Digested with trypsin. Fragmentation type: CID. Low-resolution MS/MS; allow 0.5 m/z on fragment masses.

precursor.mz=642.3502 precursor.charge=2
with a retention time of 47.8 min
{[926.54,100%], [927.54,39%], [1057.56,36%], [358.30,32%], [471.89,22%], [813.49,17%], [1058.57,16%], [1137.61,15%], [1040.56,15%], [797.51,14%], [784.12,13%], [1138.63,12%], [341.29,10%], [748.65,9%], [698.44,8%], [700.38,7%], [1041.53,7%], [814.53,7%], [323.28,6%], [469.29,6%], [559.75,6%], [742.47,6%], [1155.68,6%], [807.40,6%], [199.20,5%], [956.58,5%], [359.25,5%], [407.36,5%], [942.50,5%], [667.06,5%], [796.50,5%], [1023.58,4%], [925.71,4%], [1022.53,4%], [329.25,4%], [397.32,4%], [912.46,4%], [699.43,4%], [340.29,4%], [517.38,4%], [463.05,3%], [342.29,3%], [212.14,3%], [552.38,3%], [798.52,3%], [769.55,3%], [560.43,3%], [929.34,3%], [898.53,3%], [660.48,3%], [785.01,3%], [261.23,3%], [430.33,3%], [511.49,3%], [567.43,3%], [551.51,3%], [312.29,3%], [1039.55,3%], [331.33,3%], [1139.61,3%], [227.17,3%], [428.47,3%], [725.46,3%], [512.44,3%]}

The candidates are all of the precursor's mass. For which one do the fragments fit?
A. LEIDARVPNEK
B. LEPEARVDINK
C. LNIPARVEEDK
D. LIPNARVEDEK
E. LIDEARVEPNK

The answer is LIDEARVEPNK, option E.

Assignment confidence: 99%
Fragment ions: {"a2": 199.20, "b2": 227.17, "y2": 261.23, "y3-H2O": 340.29, "y3": 358.30, "y3 isotope": 359.25, "y7(2+)": 407.36, "y4-H2O": 469.29, "y8(2+)": 471.89, "b6": 698.44, "b6 isotope": 699.43, "y6-NH3": 725.46, "y6": 742.47, "y7-NH3": 796.50, "b7": 797.51, "b7 isotope": 798.52, "y7": 813.49, "y7 isotope": 814.53, "a8": 898.53, "b8": 926.54, "b8 isotope": 927.54, "y8": 942.50, "b9": 1023.58, "y9-H2O": 1039.55, "y9-NH3": 1040.56, "y9-NH3 isotope": 1041.53, "y9": 1057.56, "y9 isotope": 1058.57, "b10": 1137.61, "b10 isotope": 1138.63}